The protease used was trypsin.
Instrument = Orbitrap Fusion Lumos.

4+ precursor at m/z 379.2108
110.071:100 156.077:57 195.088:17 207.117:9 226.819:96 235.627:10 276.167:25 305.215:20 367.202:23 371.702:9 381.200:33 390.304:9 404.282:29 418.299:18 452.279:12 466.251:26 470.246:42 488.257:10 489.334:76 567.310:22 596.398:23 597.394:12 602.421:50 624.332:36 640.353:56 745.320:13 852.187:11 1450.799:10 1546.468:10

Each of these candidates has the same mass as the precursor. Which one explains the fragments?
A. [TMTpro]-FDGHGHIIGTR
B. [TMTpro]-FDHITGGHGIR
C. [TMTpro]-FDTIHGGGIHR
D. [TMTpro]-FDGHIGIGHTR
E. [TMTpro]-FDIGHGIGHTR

D, peptide [TMTpro]-FDGHIGIGHTR.

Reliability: 99%
Peak assignments:
- 110.07: H immonium
- 640.35: y6
- 470.25: y4
- 624.33: b3
- 381.20: b4++
- 466.25: b6++
- 276.17: y2
- 567.31: b2
- 305.22: tag ion
- 195.09: internal GH
- 452.28: b1
- 235.63: y4++
- 207.12: y3++